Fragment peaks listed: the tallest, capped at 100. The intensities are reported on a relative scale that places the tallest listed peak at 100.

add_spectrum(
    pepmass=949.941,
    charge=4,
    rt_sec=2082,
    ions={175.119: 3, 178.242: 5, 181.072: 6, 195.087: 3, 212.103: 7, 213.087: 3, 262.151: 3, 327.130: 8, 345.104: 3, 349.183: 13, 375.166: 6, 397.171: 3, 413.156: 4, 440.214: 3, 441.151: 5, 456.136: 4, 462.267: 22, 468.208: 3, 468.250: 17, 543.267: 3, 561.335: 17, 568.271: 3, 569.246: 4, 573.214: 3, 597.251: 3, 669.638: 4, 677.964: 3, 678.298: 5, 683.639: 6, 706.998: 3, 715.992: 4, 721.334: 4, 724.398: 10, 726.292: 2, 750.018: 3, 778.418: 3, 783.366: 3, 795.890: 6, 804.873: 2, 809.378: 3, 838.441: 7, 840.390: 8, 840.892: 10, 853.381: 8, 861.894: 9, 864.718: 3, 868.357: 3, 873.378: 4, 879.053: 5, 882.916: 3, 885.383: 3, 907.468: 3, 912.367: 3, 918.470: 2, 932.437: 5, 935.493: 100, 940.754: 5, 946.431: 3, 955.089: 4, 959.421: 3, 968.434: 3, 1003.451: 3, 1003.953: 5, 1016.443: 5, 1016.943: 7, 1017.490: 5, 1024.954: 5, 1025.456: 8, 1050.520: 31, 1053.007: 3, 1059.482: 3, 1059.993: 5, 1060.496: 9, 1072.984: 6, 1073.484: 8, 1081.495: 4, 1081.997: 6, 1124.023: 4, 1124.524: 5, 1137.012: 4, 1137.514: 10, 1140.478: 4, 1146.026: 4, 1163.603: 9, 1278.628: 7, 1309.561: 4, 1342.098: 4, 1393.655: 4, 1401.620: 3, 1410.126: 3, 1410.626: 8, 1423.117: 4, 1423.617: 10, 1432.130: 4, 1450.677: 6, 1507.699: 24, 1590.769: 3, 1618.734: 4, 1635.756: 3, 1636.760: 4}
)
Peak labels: -
Candidate: unidentified
Measured neutral mass: 3795.735 Da

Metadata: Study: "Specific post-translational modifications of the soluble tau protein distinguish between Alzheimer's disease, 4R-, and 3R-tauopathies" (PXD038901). Taxonomy: Homo sapiens. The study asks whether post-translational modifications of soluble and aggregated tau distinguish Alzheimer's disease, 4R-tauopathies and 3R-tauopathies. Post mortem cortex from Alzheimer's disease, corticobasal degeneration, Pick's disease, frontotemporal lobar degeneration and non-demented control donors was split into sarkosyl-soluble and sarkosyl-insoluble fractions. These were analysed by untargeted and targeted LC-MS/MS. The sample: material: post mortem brain cortex. Digestion protease: trypsin. The instrument was Orbitrap Fusion Lumos, and the fragmentation method was HCD.